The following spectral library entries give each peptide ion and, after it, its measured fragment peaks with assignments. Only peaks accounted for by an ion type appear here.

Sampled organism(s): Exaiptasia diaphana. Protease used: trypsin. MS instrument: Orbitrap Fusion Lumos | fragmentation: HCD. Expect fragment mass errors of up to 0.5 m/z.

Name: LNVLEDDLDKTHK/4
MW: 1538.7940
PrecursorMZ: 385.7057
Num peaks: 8
129.2 74 y1-H2O
147.2 48 y1
228.2 100 b2
284.2 20 y2
327.3 50 b3
371.4 20 y6++
486.5 15 y8++
628.4 18 y5
Estimated confidence: near certain

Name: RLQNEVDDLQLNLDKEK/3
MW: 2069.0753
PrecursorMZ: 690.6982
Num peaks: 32
129.2 38 a1 or y1-H2O
147.1 12 y1
242.2 11 a2
258.2 16 y2-H2O
276.2 9 y2
321.4 9 b5++
330.2 7 y8+++
398.3 10 b3
404.3 11 y3
486.1 15 b8++ or y8-NH3++
512.3 13 b4
519.4 9 y4
632.4 8 y5
641.4 44 b5
642.5 17 b5 M+1
729.5 10 y6-NH3
740.5 14 b6
746.5 26 y6
747.5 11 y6 M+1
842.5 8 y7-NH3
855.5 16 b7
856.5 7 b7 M+1
859.5 39 y7
860.6 18 y7 M+1
970.5 100 b8
971.5 55 b8 M+1
987.6 11 y8
988.6 8 y8 M+1
1083.6 36 b9
1084.6 15 b9 M+1
1211.6 16 b10
1212.6 8 b10 M+1
Estimated confidence: near certain

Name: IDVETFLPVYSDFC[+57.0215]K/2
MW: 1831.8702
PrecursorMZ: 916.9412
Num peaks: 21
120.1 41 imm(F)
129.2 24 y1-H2O
136.1 20 imm(Y)
147.1 14 y1
201.2 21 a2
229.1 28 b2
300.2 14 a3
328.2 13 b3
429.3 12 a4
454.3 17 y3
558.3 12 b5
569.2 13 y4
656.3 19 y5
687.4 14 b6-H2O
819.4 29 y6
820.5 13 y6 M+1
1014.6 13 b9
1015.5 100 y8
1016.5 64 y8 M+1
1128.6 29 y9
1129.6 14 y9 M+1
Estimated confidence: near certain

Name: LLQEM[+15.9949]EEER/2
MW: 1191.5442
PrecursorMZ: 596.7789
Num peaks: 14
175.2 37 y1
199.3 100 a2
227.2 21 b2
304.2 42 y2
355.2 20 b3
484.3 17 b4
540.4 18 y8++
562.3 21 y4
709.3 26 y5
838.4 48 y6
839.4 26 y6 M+1
949.5 21 y7-NH3
966.4 59 y7
967.5 29 y7 M+1
Estimated confidence: near certain

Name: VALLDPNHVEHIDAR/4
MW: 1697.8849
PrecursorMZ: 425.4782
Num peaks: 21
143.1 41 a2
157.2 38 y1-H2O
171.2 17 b2
175.1 20 y1
229.2 10 y2-NH3
246.2 69 y2
306.2 9 y5++
361.2 15 y3
396.8 37 y10+++
420.4 13 y7++
474.4 9 y4
488.7 13 y8++
546.0 17 y9++
594.5 100 y10++
611.4 14 y5
652.1 30 y11++
708.6 16 y12++
740.4 21 y6
741.4 12 y6 M+1
839.5 28 y7
840.6 12 y7 M+1
Estimated confidence: near certain